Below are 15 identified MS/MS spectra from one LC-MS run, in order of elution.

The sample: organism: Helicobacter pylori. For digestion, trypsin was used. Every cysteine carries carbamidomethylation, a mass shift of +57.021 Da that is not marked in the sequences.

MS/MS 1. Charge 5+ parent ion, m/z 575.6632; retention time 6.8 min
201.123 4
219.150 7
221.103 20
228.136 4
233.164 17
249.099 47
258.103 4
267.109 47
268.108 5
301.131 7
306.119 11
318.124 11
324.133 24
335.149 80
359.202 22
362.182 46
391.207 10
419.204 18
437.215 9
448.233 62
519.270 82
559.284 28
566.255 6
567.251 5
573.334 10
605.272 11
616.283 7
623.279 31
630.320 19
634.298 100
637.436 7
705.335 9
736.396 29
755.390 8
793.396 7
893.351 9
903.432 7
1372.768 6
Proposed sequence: EHGLEGVSGLHFHTHCEQNADALCR
Confidence: 0.90
Share of listed intensity explained: 66%
Order not shown by the fragments: E1-H2, V7-N19, C24-R25
Fragment matches:
b2-H2O	249.099
b2	267.109
b3-H2O	306.119
y2-NH3	318.124
b3	324.133
y2	335.149
b4-H2O	419.204
b4	437.215
y3	448.233
y4	519.270
b5	566.255
b6-H2O	605.272
y5-H2O	616.283
b6	623.279
y5	634.298
y6	705.335

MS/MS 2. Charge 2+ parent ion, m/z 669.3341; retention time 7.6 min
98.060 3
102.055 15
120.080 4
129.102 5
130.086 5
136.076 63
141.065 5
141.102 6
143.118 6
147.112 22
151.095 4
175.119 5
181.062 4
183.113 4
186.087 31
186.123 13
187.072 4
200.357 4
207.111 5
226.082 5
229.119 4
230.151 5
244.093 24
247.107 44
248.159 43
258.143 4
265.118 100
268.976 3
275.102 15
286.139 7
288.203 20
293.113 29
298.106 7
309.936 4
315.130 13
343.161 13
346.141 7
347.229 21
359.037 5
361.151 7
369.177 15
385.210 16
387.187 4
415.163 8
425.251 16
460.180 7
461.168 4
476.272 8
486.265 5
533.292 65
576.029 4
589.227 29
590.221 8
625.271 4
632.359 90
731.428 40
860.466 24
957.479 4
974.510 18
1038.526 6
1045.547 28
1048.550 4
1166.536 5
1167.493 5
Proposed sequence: EYANEVVGEVTK
Confidence: 0.99
Share of listed intensity explained: 76%
Order not shown by the fragments: E1-Y2
Fragment matches:
a1	102.055
y1-H2O	129.102
y1-NH3	130.086
immonium Y	136.076
y1	147.112
AN internal	186.087
GE internal	187.072
NE-H2O internal	226.082
EV internal	229.119
y2-H2O	230.151
NE internal	244.093
y2	248.159
a2	265.118
b2-H2O	275.102
VGE internal	286.139
b2	293.113
ANE internal	315.130
NEV internal	343.161
b3-H2O	346.141
y3	347.229
EVVG internal	385.210
GEVT internal	387.187
b4-H2O	460.180
b4-NH3	461.168
y4	476.272
y5	533.292
b5-H2O	589.227
y6	632.359
y7	731.428
y8	860.466
y9-NH3	957.479
y9	974.510
y10	1045.547

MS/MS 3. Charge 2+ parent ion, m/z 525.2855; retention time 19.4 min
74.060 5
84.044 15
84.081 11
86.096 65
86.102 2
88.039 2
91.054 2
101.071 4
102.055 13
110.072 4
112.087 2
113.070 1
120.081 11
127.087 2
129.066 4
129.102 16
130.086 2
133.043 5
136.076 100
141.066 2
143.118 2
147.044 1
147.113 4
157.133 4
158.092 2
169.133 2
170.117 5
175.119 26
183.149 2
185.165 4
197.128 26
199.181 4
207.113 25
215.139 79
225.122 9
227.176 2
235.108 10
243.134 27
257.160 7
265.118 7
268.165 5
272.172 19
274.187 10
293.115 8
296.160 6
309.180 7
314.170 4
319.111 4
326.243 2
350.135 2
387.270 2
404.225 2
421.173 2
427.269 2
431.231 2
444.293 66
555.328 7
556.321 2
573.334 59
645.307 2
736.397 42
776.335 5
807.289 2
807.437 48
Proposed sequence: ELAYEGIVR
Confidence: 0.99
Share of listed intensity explained: 78%
Order not shown by the fragments: E1-L2
Fragment matches:
immonium E-H2O	84.044
immonium L/I	86.096
a1	102.055
immonium R-NH3	112.087
immonium Y	136.076
y1-NH3	158.092
y1	175.119
AY-CO internal	207.113
a2	215.139
b2-H2O	225.122
AY internal	235.108
b2	243.134
y2-NH3	257.160
YE-CO internal	265.118
y2	274.187
YE internal	293.115
b3-H2O	296.160
b3	314.170
YEG internal	350.135
y3	387.270
y7^2+	404.225
AYEG internal	421.173
y4-NH3	427.269
y4	444.293
y5-H2O	555.328
y5	573.334
y6	736.397
y7	807.437

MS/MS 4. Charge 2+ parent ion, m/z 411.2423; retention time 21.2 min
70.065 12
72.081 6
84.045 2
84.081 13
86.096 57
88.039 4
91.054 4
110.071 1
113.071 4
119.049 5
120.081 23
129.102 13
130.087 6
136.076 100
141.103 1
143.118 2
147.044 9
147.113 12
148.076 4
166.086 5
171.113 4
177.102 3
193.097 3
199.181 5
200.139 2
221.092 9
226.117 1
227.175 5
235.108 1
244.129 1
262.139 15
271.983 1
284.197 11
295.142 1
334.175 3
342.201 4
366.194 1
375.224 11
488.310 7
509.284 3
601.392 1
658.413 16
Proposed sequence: YGLLLDK
Confidence: 0.99
Share of listed intensity explained: 77%
Order not shown by the fragments: none
Fragment matches:
immonium K-NH3	84.081
immonium L/I	86.096
immonium D	88.039
y1-H2O	129.102
y1-NH3	130.087
immonium Y	136.076
GL-CO internal	143.118
y1	147.113
GL internal	171.113
a2	193.097
LL-CO internal	199.181
b2	221.092
LL internal	227.175
y2-H2O	244.129
y2	262.139
GLL internal	284.197
b3	334.175
LLD internal	342.201
y3	375.224
y4	488.310
y5	601.392
y6	658.413

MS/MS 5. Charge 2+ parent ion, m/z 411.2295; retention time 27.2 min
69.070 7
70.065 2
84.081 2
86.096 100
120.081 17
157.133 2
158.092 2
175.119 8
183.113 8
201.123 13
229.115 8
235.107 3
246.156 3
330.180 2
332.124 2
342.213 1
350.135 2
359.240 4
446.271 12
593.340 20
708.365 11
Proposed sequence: IDFSIAR
Confidence: 0.99
Share of listed intensity explained: 90%
Order not shown by the fragments: none
Fragment matches:
immonium L/I	86.096
immonium F	120.081
y1-NH3	158.092
y1	175.119
a2	201.123
b2	229.115
FS internal	235.107
y2	246.156
DFS-H2O internal	332.124
y3-NH3	342.213
DFS internal	350.135
y3	359.240
y4	446.271
y5	593.340
y6	708.365

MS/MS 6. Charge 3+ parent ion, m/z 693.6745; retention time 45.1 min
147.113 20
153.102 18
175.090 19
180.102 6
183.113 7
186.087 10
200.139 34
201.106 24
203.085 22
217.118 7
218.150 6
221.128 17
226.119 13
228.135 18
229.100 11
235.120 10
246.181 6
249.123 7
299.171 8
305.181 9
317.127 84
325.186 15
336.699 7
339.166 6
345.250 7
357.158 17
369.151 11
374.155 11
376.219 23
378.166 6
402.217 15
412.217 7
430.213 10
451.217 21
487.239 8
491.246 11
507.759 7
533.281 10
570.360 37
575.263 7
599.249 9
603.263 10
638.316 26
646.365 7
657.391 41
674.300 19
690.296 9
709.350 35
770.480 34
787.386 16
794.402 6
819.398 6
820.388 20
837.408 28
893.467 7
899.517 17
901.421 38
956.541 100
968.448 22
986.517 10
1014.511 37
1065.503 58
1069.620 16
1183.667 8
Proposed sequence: GSSHPHALNLPMQAFDASAK
Confidence: 0.99
Share of listed intensity explained: 47%
Order not shown by the fragments: G1-H4, P5-H6
Fragment matches:
y1	147.113
y4-NH3^2+	180.102
y2-H2O	200.139
y2	218.150
ALN internal	299.171
y3	305.181
NLP internal	325.186
PMQ internal	357.158
b4	369.151
y4	376.219
b9^2+	451.217
y5	491.246
b10^2+	507.759
PHALN internal	533.281
PMQAF internal	575.263
b6	603.263
y6	638.316
PHALNL internal	646.365
b7	674.300
PMQAFD internal	690.296
y7	709.350
b8	787.386
y8-H2O	819.398
y8-NH3	820.388
y8	837.408
b9	901.421
y9	968.448
a10	986.517
b10	1014.511
y10	1065.503
Probably mixed in: MANLGEISPQVVK (2+), giving b2 203.085, y2 246.181, b3 317.127, y3 345.250, b4 430.213, y5 570.360, y6 657.391, y7 770.480, y8 899.517, y9 956.541, y10 1069.620, y11 1183.667

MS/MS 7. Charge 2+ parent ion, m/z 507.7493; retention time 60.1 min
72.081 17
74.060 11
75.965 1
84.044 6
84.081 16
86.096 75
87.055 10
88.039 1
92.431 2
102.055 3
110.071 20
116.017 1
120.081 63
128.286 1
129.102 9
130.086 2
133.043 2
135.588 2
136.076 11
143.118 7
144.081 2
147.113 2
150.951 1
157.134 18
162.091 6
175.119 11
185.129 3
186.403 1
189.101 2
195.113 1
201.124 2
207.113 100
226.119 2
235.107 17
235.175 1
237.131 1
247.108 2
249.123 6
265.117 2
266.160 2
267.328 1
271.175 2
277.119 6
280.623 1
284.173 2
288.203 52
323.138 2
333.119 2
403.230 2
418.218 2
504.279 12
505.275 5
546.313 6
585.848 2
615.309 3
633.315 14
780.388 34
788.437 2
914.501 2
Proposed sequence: SFFETDLR
Confidence: 0.99
Share of listed intensity explained: 70%
Order not shown by the fragments: S1-F2
Fragment matches:
immonium T	74.060
immonium E-H2O	84.044
immonium L/I	86.096
immonium D	88.039
immonium E	102.055
immonium F	120.081
y1	175.119
a2	207.113
b2	235.107
FE-CO internal	249.123
y2-NH3	271.175
FE internal	277.119
y2	288.203
y3	403.230
y4	504.279
y5-H2O	615.309
y5	633.315
y6	780.388

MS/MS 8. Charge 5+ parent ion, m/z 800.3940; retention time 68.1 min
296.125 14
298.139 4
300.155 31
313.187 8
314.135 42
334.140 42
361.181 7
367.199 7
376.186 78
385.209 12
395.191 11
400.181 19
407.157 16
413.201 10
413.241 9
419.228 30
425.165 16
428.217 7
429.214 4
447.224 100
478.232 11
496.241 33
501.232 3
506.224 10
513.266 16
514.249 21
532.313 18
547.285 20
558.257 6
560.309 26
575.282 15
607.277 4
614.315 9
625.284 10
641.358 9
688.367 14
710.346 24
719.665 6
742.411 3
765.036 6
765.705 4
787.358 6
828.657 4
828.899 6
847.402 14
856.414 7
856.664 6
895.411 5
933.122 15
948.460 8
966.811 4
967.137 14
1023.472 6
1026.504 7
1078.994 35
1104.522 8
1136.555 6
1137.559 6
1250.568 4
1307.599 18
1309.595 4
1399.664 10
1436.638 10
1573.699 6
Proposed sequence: IFDAIQPDTVTPSSQIKPGMGQLHEGSNTTHYSVADR
Confidence: 0.90
Share of listed intensity explained: 73%
Order not shown by the fragments: I1-D3, P7-V10, P12-K17, P18-L23, S27-T29, S33-V34, A35-R37
Fragment matches:
PDT-H2O internal	296.125
DAI internal	300.155
AIQ internal	313.187
PDT internal	314.135
FDA internal	334.140
y3	361.181
b3	376.186
VTPS internal	385.209
PSSQ internal	400.181
PDTV internal	413.201
a4	419.228
DAIQ internal	428.217
b4-H2O	429.214
b4	447.224
PSSQI internal	513.266
PDTVT internal	514.249
a5	532.313
y5	547.285
b5	560.309
PSSQIK internal	641.358
b6	688.367
y6	710.346
y20^3+	719.665
y14^2+	787.358
y7	847.402
y26^3+	933.122
y8	948.460
y27^3+	966.811
y27^3+ isotope	967.137
y20^2+	1078.994
y11	1250.568
y12	1307.599
y13	1436.638
y14	1573.699

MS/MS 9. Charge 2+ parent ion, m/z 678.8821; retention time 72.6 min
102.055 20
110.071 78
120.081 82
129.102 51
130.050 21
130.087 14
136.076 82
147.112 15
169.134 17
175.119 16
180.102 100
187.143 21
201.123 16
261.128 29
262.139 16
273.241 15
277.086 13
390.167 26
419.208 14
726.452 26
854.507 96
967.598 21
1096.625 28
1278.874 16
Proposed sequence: LM[+15.9949]ELGAPEIIVR
Confidence: 0.90
Share of listed intensity explained: 31%
Order not shown by the fragments: L1-M2, G5-A6, P7-V11
Fragment matches:
immonium E	102.055
y1	175.119
b2	261.128
b3	390.167
y6	726.452
y8	854.507
y9	967.598
y10	1096.625

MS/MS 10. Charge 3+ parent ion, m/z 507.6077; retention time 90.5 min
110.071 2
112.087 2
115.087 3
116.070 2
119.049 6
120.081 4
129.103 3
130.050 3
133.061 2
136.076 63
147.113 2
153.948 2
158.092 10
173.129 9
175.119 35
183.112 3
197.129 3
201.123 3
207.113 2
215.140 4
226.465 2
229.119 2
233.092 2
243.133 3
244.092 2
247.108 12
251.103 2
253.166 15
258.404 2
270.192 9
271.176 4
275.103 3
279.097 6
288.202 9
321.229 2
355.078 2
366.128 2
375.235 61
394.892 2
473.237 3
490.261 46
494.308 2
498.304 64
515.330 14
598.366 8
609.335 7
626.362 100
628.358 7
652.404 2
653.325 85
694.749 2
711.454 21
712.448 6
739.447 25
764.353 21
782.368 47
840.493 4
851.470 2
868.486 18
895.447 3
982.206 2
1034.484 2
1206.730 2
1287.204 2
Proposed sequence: LRLDQLEYDSLR
Confidence: 0.99
Share of listed intensity explained: 87%
Order not shown by the fragments: L1-R2, L3-D4
Fragment matches:
immonium R-NH3	112.087
immonium Y	136.076
y1-NH3	158.092
SL-CO internal	173.129
y1	175.119
SL-H2O internal	183.112
SL internal	201.123
LE-CO internal	215.140
LD internal	229.119
LE internal	243.133
DQ internal	244.092
YD-CO internal	251.103
b2-NH3	253.166
b2	270.192
y2-NH3	271.176
YD internal	279.097
y2	288.202
YDS internal	366.128
y3	375.235
y4-NH3	473.237
y4	490.261
b4	498.304
a5	598.366
b5-NH3	609.335
b5	626.362
y5	653.325
a6	711.454
b6	739.447
y6-H2O	764.353
y6	782.368
a7	840.493
b7	868.486
y7	895.447

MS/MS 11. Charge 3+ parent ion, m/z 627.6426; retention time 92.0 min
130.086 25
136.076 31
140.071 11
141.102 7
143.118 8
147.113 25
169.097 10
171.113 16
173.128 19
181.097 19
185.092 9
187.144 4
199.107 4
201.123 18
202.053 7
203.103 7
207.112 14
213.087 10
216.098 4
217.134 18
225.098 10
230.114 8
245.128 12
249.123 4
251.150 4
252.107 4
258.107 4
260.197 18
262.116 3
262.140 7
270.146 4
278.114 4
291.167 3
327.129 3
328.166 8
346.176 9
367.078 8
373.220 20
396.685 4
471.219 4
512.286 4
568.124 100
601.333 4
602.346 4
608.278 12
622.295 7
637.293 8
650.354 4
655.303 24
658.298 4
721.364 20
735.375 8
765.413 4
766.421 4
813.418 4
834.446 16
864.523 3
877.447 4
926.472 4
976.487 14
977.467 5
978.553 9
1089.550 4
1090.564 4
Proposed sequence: HSSTLEHLYYNFEIK
Confidence: 0.99
Share of listed intensity explained: 25%
Order not shown by the fragments: H1-S2, S3-E6, N11-E13
Fragment matches:
y1-NH3	130.086
immonium Y	136.076
y1	147.113
b2	225.098
y2	260.197
b7^2+	396.685
b6-H2O	637.293
y5	650.354
b6	655.303
y6	813.418
y7	976.487
y8	1089.550

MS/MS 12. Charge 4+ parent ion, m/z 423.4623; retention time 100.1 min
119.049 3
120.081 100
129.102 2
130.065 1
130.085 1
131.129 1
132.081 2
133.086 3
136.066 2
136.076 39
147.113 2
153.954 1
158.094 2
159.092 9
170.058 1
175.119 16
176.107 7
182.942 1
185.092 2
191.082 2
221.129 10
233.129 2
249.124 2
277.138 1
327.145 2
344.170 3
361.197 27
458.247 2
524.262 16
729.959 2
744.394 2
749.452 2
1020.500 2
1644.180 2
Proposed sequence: FTFHRPYAFYWR
Confidence: 0.90
Share of listed intensity explained: 82%
Order not shown by the fragments: F1-T2, F3-A8
Fragment matches:
immonium F	120.081
immonium Y	136.076
y1-NH3	158.094
immonium W	159.092
y1	175.119
a2	221.129
b2	249.124
y2-NH3	344.170
y2	361.197
y3	524.262
b8	1020.500

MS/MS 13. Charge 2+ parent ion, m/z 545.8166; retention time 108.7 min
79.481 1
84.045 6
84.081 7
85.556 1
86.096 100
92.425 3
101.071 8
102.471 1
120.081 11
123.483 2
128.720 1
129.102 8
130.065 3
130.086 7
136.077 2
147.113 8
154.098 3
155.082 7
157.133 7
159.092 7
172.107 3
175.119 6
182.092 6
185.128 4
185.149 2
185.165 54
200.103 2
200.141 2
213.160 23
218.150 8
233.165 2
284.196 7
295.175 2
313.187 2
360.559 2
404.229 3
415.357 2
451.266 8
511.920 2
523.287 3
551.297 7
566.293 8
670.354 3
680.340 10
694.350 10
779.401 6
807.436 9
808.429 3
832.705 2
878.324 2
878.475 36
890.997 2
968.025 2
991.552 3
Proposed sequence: VIALQDYLR
Confidence: 0.99
Share of listed intensity explained: 66%
Order not shown by the fragments: Y7-L8
Fragment matches:
immonium Q-NH3	84.045
immonium L/I	86.096
immonium Q	101.071
immonium Y	136.077
IA-CO internal	157.133
y1	175.119
IA internal	185.128
a2	185.165
b2	213.160
b3	284.196
y3	451.266
y4	566.293
y5	694.350
y6	807.436
y7	878.475
y8	991.552
Probably mixed in: QALVEFWAK (2+), giving y1 147.113, b2 200.103, y2 218.150, b3 313.187, y3 404.229, y4 551.297, y5 680.340

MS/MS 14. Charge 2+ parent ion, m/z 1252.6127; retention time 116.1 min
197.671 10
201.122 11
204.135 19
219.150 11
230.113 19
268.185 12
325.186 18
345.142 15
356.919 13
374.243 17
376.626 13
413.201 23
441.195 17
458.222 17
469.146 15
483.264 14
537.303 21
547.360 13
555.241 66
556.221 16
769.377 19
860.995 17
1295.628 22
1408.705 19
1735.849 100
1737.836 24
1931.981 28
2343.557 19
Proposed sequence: QTDIDPVPETLSDNNNLTYGIGK
Confidence: 0.90
Share of listed intensity explained: 67%
Order not shown by the fragments: Q1-T2, P6-V7, P8-T10, S12-T18, G20-I21, G22-K23
Fragment matches:
LS internal	201.122
y2	204.135
b2	230.113
b3	345.142
y4	374.243
b4-NH3	441.195
b4	458.222
y5	537.303
b5-H2O	555.241
b5-NH3	556.221
b7	769.377
y12	1295.628
y13	1408.705
y16	1735.849
y18	1931.981

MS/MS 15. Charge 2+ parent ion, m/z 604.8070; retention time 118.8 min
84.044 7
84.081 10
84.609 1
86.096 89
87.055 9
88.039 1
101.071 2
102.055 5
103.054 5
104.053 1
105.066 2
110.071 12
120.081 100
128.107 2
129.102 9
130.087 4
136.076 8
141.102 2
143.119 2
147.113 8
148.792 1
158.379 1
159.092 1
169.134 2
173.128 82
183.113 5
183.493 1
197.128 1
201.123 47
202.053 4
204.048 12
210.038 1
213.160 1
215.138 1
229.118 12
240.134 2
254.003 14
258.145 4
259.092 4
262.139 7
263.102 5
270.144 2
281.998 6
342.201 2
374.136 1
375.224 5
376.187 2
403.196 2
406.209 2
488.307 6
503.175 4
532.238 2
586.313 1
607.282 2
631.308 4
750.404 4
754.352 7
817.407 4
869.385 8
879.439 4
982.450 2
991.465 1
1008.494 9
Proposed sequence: SIEEFDLLDK
Confidence: 0.99
Share of listed intensity explained: 76%
Order not shown by the fragments: S1-I2, F5-D6
Fragment matches:
immonium E-H2O	84.044
immonium K-NH3	84.081
immonium L/I	86.096
immonium D	88.039
immonium E	102.055
immonium F	120.081
y1-H2O	129.102
y1-NH3	130.087
y1	147.113
a2	173.128
b2-H2O	183.113
b2	201.123
DL internal	229.118
EE internal	259.092
y2	262.139
FD internal	263.102
DLL internal	342.201
y3	375.224
FDL internal	376.187
y4	488.307
y5-NH3	586.313
y6	750.404
y7	879.439
y8-NH3	991.465
y8	1008.494